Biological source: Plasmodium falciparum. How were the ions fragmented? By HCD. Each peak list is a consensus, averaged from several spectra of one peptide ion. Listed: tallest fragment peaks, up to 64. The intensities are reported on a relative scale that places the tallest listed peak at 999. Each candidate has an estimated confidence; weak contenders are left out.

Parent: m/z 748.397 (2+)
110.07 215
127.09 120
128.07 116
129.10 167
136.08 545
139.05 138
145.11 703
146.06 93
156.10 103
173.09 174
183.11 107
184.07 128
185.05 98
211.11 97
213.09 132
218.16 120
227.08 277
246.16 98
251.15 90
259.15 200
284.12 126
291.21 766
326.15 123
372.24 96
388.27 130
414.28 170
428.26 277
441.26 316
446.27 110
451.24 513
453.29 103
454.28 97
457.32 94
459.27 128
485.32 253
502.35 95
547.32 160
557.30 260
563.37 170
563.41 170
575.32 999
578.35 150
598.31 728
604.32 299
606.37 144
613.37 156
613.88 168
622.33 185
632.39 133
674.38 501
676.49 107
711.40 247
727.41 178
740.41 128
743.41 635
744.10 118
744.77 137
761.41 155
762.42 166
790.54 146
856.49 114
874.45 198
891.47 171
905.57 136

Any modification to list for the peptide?
Yes, report an iTRAQ 4-plex tag on the N-terminus, carbamidomethylation on C8 and an iTRAQ 4-plex tag on K9.

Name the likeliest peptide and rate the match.
[iTRAQ4plex]-NISYYIFC[Carbamidomethyl]K[iTRAQ4plex] (0.99)

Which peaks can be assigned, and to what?
136.08 = imm. Y, 145.11 = whole tag, 259.15 = b1, 291.21 = y1, 372.24 = b2, 441.26 = b3-H2O, 451.24 = y2, 459.27 = b3, 598.31 = y3, 604.32 = b4-H2O, 622.33 = b4, 711.40 = y4, 874.45 = y5

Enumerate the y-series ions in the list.
y1, y2, y3, y4 and y5.

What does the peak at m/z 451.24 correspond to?
m/z 451.24 is labelled y2, which refers to the last 2 residues (CK), charge 1+.